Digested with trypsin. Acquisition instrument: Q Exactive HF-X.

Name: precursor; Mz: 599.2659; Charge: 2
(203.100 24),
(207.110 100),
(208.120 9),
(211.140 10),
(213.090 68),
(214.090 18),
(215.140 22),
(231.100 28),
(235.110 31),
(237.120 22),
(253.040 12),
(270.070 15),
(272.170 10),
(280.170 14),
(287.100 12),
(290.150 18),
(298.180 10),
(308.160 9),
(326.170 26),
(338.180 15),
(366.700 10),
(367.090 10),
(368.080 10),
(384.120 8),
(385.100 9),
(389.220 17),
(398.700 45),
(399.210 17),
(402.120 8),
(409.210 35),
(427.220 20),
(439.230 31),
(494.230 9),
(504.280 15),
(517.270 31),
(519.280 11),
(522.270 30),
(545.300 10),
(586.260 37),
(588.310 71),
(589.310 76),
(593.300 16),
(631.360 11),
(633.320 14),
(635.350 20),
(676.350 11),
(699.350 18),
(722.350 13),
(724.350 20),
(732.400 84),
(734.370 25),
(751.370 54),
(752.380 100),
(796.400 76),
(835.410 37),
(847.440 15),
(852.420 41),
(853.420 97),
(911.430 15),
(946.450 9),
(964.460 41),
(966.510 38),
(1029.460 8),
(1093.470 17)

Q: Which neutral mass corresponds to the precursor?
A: 1196.517 Da, calculated as (m/z − 1.00728) × 2.

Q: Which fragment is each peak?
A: 338.180 y2 +YR; 439.230 y3 +T; 586.260 y4 +M(ox); 699.350 y5 +L; 796.400 y6 +P; 398.700 y6^2+; 911.430 y7 +D; 287.100 b3 +NGD; 402.120 b4 +D; 635.350 y5-CH4SO; 732.400 y6-CH4SO; 270.070 b3-NH3; 384.120 b4-H2O; 385.100 b4-NH3

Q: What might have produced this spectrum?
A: NGDDPLM(ox)TYR
Assignment confidence: firm, 99%

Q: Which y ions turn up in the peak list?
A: y2, y3, y4, y5, y6 and y7.